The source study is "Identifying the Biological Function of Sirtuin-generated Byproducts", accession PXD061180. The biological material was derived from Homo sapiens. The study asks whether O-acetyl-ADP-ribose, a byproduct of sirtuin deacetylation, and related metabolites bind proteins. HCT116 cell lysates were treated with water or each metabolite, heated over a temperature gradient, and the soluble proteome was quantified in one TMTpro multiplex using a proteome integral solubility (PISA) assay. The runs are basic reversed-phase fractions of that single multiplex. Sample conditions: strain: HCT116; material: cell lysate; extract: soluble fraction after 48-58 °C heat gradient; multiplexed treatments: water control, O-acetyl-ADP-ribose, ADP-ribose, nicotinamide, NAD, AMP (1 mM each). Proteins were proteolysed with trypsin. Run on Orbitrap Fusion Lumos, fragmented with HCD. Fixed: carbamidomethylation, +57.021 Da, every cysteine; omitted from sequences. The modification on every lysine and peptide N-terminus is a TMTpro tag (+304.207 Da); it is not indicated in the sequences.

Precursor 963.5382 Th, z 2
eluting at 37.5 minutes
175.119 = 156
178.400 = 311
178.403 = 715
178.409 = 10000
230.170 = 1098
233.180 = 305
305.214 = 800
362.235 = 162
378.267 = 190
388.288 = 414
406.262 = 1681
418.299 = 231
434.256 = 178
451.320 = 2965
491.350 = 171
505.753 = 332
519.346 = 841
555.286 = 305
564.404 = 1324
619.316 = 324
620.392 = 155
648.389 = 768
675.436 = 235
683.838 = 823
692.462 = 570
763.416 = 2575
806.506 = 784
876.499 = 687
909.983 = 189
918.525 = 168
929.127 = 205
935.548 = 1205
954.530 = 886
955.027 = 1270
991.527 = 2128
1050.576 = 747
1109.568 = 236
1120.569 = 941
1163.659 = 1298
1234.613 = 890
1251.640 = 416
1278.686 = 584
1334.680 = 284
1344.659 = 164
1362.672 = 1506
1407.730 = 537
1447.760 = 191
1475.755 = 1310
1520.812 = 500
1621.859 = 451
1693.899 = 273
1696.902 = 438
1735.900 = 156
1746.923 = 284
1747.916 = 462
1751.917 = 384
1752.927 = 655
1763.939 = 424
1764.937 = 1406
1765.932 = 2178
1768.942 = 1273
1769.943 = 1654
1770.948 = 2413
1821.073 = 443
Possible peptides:
1) TIEDLDENQLK: 99%
Chemical formula: C71[13C]14H142N16[15N]4O29 | Theoretical neutral mass: 1925.0603 Da | Explained intensity: 49% | Bonds covered: 10 of 10 | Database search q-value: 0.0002 | From protein: Damage-control phosphatase ARMT1 (ARMT1, Q9H993) | Organism: Homo sapiens | Neutral mass: 1925.062 Da | Order taken from the database: none
Ion assignments: y1 at 451.32, b4 at 763.42, b6 at 991.53, b1 at 406.26, b9 at 1362.67, y2 at 564.40, b10 at 1475.76, y7 at 1163.66, precursor-NH3^2+ at 955.03, y5 at 935.55, b7 at 1120.57, b8 at 1234.61, precursor-H2O^2+ at 954.53, b2 at 519.35, intact tag at 305.21, y4 at 806.51, b3 at 648.39, y6 at 1050.58, b5 at 876.50, y8 at 1278.69, y3 at 692.46, y9 at 1407.73, y10 at 1520.81, a9 at 1334.68, y3-NH3 at 675.44, a10 at 1447.76, a1 at 378.27, a2 at 491.35, y5-NH3 at 918.53, b9-H2O at 1344.66, a3 at 620.39